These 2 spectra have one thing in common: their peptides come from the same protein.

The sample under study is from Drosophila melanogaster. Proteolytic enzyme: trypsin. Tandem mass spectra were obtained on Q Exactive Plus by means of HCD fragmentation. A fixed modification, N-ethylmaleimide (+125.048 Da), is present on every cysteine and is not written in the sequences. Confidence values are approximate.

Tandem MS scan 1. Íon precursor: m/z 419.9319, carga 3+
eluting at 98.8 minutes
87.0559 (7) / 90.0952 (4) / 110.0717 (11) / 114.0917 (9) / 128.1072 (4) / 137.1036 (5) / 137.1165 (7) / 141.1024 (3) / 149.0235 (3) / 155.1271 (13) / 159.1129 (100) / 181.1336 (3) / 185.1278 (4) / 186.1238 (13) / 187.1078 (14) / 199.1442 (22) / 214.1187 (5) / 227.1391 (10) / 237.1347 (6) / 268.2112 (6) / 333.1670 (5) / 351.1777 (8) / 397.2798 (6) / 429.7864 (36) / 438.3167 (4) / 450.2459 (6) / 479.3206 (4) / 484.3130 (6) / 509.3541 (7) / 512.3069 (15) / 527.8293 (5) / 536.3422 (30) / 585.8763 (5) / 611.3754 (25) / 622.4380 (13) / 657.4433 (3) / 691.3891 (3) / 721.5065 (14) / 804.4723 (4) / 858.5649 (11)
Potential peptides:
- SVNVHVIAGLLK(+8) (near certain)
Peak identities: y1 = 155.13 | y2 = 268.21 | y4 = 438.32 | y5 = 509.35 | y6 = 622.44 | y7 = 721.51 | y8 = 858.56 | y8^2 = 429.79 | y9^2 = 479.32 | y10^2 = 536.34 | y11^2 = 585.88 | b2 = 187.11 | y1-H2O = 137.12 | y10-NH3^2 = 527.83 | a2 = 159.11 | int IA = 185.13 | int VN-CO = 186.12 | int VN = 214.12 | int VH = 237.13 | int NVH = 351.18 | int VNVH = 450.25 | immonium N = 87.06 | immonium H = 110.07

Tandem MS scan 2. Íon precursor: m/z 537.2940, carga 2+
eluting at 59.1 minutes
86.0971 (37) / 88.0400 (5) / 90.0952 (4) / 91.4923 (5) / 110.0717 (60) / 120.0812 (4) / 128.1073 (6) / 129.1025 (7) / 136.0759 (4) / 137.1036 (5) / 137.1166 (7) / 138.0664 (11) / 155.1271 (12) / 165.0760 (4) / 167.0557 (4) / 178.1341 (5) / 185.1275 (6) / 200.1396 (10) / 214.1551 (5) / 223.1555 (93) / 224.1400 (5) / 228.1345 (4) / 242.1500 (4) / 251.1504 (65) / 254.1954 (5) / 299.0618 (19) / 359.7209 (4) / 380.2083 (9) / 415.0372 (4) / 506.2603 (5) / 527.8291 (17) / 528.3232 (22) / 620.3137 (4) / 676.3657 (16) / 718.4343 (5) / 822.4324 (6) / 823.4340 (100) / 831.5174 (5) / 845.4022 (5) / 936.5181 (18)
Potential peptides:
- HIFGIYASR(+10) (near certain)
Peak identities: y1 = 185.13 | y4 = 506.26 | y6 = 676.37 | y7 = 823.43 | y8 = 936.52 | b2 = 251.15 | b3-H2O = 380.21 | a2 = 223.16 | immonium L/I = 86.10 | immonium H = 110.07 | immonium F = 120.08 | immonium Y = 136.08

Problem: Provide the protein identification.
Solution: Rho GTPase-activating protein 68F (RhoGAP68F, Q9VTU3).

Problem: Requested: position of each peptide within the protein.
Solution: HIFGIYASR (112-120), SVNVHVIAGLLK (340-351).

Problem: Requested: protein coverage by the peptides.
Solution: Together they cover 21 out of 476 residues (4%).